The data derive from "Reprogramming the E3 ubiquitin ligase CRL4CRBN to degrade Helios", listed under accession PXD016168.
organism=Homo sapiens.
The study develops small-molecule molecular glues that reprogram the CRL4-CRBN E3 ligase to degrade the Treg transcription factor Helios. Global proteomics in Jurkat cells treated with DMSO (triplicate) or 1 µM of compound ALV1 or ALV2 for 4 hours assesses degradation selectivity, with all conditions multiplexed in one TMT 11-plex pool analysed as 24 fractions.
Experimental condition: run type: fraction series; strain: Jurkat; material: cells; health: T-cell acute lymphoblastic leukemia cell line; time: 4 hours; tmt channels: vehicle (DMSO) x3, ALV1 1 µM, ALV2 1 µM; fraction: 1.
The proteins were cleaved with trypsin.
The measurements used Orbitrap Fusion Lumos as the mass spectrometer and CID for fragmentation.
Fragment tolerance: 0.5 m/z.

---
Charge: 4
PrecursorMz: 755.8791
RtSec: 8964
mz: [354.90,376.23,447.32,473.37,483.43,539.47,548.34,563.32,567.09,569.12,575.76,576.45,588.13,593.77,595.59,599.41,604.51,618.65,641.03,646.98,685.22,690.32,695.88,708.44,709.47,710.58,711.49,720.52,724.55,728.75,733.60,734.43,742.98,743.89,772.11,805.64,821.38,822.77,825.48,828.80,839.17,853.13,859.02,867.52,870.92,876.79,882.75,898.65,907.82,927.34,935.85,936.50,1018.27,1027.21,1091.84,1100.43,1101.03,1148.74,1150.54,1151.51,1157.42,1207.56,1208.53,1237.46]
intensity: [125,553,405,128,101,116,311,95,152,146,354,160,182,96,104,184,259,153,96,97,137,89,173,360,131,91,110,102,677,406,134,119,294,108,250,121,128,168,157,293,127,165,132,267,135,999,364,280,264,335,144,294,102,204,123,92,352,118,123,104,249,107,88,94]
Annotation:
- y4^2, 354.90
- y1, 376.23
- y2, 447.32
- b10^2, 483.43
- y3, 548.34
- b6, 563.32
- b12^2, 575.76
- b13^2, 604.51
- y4, 708.44
- y4 M+1, 709.47
- y5, 821.38
- y13^2, 859.02
- y14^2, 907.82
- y15^2, 935.85
- b21^2, 1027.21
- b22^2, 1100.43
- b12, 1150.54
- b12 M+1, 1151.51
- b23^2, 1157.42
- b13, 1207.56
- b13 M+1, 1208.53
- b24^2, 1237.46
Interpretation: HTGPGILSMANAGPNTNGSQFFIC[Carbamidomethyl]TAK[TMT6plex]
Confidence: 90%
Modified residues: carbamidomethylation on C24 and a TMT 6/10/11-plex tag on K27; Chemical formula: C128[13C]4H207N36[15N]O40S2; Monoisotopic mass: 3019.4847 Da; Mass error: +0.9 ppm; Intensity explained: 34%; Cleavages seen: 11 of 26; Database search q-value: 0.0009; Protein's organism: Homo sapiens